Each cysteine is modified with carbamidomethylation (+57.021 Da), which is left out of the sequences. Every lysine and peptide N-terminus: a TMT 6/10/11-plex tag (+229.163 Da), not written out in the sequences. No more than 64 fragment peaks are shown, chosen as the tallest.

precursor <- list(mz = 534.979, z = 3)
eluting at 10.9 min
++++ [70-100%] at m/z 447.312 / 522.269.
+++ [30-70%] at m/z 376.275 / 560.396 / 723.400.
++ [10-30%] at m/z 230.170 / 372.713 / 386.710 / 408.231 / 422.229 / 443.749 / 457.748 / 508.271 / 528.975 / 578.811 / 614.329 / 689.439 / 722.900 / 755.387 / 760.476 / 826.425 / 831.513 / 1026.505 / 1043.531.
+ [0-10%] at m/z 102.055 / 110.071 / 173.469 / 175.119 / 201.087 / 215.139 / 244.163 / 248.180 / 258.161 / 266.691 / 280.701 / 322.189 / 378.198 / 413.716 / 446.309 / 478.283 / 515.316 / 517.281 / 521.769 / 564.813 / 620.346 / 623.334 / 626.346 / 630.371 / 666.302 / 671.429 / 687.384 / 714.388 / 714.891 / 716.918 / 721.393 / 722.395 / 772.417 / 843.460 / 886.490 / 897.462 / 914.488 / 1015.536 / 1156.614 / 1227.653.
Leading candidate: REQEAAEIAK
Estimated probability: 99%
Mods: only the fixed ones; Calculated monoisotopic mass: 1601.9143 Da; Matched intensity: 72%; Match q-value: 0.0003; From protein: Uncharacterized protein (CTHT_0051220, G0SDB8); Position in protein: 223-232; Organism: Chaetomium thermophilum; Measured neutral mass: 1601.915 Da; Residues the ladder does not order: R1-E2
Assignments:
m/z 376.275: y1 +K
m/z 447.312: y2 +A
m/z 560.396: y3 +I
m/z 280.701: y3++
m/z 689.439: y4 +E
m/z 760.476: y5 +A
m/z 831.513: y6 +A
m/z 515.316: b2 +RE
m/z 258.161: b2++
m/z 322.189: b3++ +Q
m/z 772.417: b4 +E
m/z 386.710: b4++
m/z 422.229: b5++ +A
m/z 914.488: b6 +A
m/z 457.748: b6++
m/z 1043.531: b7 +E
m/z 522.269: b7++
m/z 1156.614: b8 +I
m/z 578.811: b8++
m/z 1227.653: b9 +A
m/z 614.329: b9++
m/z 671.429: y4-H2O
m/z 626.346: b3-NH3
m/z 755.387: b4-NH3
m/z 378.198: b4-NH3++
m/z 826.425: b5-NH3
m/z 413.716: b5-NH3++
m/z 897.462: b6-NH3
m/z 1026.505: b7-NH3
m/z 886.490: a6
m/z 1015.536: a7
m/z 528.975: p-H2O+++
m/z 201.087: EA internal
m/z 102.055: imm E
m/z 230.170: tag ion

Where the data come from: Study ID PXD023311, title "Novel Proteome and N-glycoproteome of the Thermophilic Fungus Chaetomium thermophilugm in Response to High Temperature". Species: Thermochaetoides thermophila. The sample: strain: CGMCC 3.17990; material: mycelium; medium: CCM medium; time: 3 days growth; temperature: 30, 50 and 55 °C mixed in one TMT set; fraction: 6. The peptides result from digestion with trypsin. Setup: Q Exactive Plus, HCD.